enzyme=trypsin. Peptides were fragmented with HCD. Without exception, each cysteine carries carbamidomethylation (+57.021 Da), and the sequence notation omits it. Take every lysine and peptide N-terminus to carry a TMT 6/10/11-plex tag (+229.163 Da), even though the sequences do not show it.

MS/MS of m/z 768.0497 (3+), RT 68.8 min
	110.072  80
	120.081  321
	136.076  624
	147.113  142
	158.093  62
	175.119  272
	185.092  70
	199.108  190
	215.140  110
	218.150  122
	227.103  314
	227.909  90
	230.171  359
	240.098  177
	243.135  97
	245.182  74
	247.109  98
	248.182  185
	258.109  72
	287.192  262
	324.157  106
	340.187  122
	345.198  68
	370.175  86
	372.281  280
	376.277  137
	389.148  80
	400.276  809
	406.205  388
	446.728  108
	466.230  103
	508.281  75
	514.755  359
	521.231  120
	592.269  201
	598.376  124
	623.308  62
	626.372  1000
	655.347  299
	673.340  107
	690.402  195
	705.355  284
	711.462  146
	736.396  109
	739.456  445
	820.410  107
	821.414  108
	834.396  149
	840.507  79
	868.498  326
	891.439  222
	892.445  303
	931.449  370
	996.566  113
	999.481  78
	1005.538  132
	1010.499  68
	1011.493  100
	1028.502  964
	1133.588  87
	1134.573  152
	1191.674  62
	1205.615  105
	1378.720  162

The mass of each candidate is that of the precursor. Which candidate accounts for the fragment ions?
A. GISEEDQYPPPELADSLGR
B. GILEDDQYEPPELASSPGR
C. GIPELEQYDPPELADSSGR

Answer: C (GIPELEQYDPPELADSSGR). How many b and y ions match? 3 for A, 3 for B and 16 for C.

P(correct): 99%
Assignments: 175.119: y1, 406.205: y4, 521.231: y5, 592.269: y6, 705.355: y7, 834.396: y8, 931.449: y9, 466.230: y9 2+, 1028.502: y10, 514.755: y10 2+, 287.192: b1, 400.276: b2, 626.372: b4, 739.456: b5, 868.498: b6, 996.566: b7, 158.093: y1-NH3, 1010.499: y10-H2O, 999.481: y18-H2O 2+, 372.281: a2, 598.376: a4, 711.462: a5, 840.507: a6, 199.108: internal PE-CO, 215.140: internal EL-CO, 227.103: internal PE, 240.098: internal EQ-H2O, 243.135: internal EL, 258.109: internal EQ, 324.157: internal PPE, 340.187: internal IPE, 508.281: internal PPELA, 623.308: internal PPELAD, 136.076: Y immonium, 230.171: whole tag